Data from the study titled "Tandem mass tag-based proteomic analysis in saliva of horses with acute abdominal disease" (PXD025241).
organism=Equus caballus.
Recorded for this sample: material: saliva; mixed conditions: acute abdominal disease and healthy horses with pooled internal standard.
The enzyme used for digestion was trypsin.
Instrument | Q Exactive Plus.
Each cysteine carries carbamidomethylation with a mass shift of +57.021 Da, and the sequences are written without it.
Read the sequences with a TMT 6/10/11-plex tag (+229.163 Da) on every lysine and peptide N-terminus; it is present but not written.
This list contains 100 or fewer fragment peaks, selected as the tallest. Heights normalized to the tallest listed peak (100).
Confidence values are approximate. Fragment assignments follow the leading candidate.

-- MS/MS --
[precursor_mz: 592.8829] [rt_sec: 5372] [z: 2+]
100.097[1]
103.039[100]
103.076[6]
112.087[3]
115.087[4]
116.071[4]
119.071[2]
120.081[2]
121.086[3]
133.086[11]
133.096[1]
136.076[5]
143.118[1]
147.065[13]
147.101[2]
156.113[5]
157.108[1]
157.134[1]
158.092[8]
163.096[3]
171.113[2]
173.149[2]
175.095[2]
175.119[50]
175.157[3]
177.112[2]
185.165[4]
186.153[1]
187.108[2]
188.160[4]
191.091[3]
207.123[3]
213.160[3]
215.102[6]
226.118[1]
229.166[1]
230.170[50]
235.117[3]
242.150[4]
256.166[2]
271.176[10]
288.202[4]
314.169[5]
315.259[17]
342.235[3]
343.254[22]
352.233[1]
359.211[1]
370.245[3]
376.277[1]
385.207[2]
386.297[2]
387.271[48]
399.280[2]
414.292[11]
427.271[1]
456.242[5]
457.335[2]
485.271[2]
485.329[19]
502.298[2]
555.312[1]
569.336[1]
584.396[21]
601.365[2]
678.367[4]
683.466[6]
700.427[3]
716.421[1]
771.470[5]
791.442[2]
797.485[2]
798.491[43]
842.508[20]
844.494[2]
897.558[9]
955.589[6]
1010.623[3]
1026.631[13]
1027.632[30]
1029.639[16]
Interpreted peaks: 175.119 (y1 +R), 288.202 (y2 +I), 387.271 (y3 +V), 502.298 (y4 +D), 601.365 (y5 +V), 700.427 (y6 +V), 771.470 (y7 +A), 842.508 (y8 +A), 343.254 (b1 +I), 414.292 (b2 +A), 485.329 (b3 +A), 584.396 (b4 +V), 683.466 (b5 +V), 798.491 (b6 +D), 897.558 (b7 +V), 157.108 (y1-H2O), 158.092 (y1-NH3), 271.176 (y2-NH3), 370.245 (y3-NH3), 485.271 (y4-NH3), 315.259 (a1), 386.297 (a2), 457.335 (a3), 143.118 (internal-AV-CO), 171.113 (internal-AV), 185.165 (internal-VI-CO), 187.108 (internal-VD-CO), 213.160 (internal-VI), 215.102 (internal-VD), 242.150 (internal-AAV), 314.169 (internal-VVD), 385.207 (internal-AVVD), 112.087 (R-NH3 immonium), 230.170 (intact tag)
Possible peptides:
- IAAVVDVIR 0.99
Mods: only the fixed ones
Formula: C51[13C]4H98N13[15N]O14
Precursor mass error: +1.8 ppm
Intensity explained: 58%
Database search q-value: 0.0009
Protein match: Prolactin-inducible protein homolog (PIP, F6V6R7)
Location: 110-118
Organism: Equus caballus
Measured neutral mass: 1183.751 Da
Stretches of unproven order: none